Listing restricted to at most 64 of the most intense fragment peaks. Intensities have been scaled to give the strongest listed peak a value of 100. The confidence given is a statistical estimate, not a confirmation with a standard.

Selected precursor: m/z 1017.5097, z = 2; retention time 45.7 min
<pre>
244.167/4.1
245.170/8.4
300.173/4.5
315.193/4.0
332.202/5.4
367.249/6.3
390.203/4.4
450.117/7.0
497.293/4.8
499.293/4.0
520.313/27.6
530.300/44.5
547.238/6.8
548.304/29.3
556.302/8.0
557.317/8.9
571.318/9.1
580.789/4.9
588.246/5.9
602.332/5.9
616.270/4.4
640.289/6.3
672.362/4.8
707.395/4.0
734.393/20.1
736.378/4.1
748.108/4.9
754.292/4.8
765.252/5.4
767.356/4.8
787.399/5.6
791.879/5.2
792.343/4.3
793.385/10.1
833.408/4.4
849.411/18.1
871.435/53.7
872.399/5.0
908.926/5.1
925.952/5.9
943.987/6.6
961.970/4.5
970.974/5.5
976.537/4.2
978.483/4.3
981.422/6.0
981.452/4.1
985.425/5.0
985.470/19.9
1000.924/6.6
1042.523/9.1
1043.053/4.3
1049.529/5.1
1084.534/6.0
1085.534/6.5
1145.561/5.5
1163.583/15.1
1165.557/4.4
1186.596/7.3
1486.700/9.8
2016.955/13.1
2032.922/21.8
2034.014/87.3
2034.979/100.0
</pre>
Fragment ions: 244.167 is y2, 499.293 is y5, 556.302 is y6, 871.435 is y9, 985.470 is y10, 1084.534 is y11, 1486.700 is y14, 548.304 is b5, 734.393 is b6, 849.411 is b7, 1049.529 is b9, 1163.583 is b10, 791.879 is y15-NH3^2, 530.300 is b5-H2O, 1145.561 is b10-H2O, 520.313 is a5, 1085.534 is y11 isotope
Ranked matches:
1. IAYSIWDTVNPSMGPASPK	90%
Modifications: none
Precursor error: +5.9 ppm
Intensity explained: 38%
Bonds covered: 9 of 18
Order not shown by the fragments: I1-I5, P11-M13, P15-S17, P18-K19

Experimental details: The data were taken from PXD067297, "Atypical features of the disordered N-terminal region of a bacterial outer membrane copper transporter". The sample analysed here came from Caulobacter vibrioides NA1000. Sample conditions: strain: NA1000; medium: PYE. The protease here was trypsin. Instrument | timsTOF Pro.